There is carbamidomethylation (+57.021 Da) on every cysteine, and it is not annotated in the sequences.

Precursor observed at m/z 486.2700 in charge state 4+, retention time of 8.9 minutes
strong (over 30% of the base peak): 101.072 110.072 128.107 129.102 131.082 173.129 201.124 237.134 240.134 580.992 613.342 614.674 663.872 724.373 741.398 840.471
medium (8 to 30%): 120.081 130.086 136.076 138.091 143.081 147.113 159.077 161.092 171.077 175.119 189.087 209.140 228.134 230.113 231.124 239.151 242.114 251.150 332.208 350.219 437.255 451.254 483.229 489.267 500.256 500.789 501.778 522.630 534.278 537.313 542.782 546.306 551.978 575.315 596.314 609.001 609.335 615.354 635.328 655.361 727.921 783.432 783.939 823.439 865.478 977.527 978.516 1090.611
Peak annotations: y2 +PN 230.113, y4 +NR 500.256, y5 +L 613.342, y6 +Q 741.398, y7 +V 840.471, y8 +H 977.527, y8²⁺ 489.267, y9 +L 1090.611, y11²⁺ +HV 663.872, y12²⁺ +K 727.921, b2 +VT 201.124, y4-NH3 483.229, y5-NH3 596.314, y6-NH3 724.373, y7-NH3 823.439, y11-NH3²⁺ 655.361, a2 173.129, internal SA-CO 131.082, internal SA 159.077, internal TS-CO 161.092, internal TS-H2O 171.077, internal TS 189.087, internal HV-CO 209.140, internal VQ 228.134, internal HV 237.134, internal LH 251.150, internal HVL 350.219, immonium Q 101.072, immonium H 110.072
Putative IDs: {"VTSAQ(+0.98)KHVLHVQLNRPN": "90%", "VTSAQKHVLHVQLNRPN as its M+1 isotope": "10%"}
Modified residues: deamidation on Q5; Molecular formula: C84H140N28O25; Calculated monoisotopic mass: 1941.0544 Da; Intensity explained: 57%; Protein: Delta(3,5)-Delta(2,4)-dienoyl-CoA isomerase, mitochondrial (ECH1, Q13011); Species: Homo sapiens; Neutral mass: 1941.051 Da; Stretches of unproven order: V1-T2, S3-Q5, H7-V8, N14-R15, P16-N17

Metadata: Organism: Homo sapiens. Precursors were fragmented using HCD.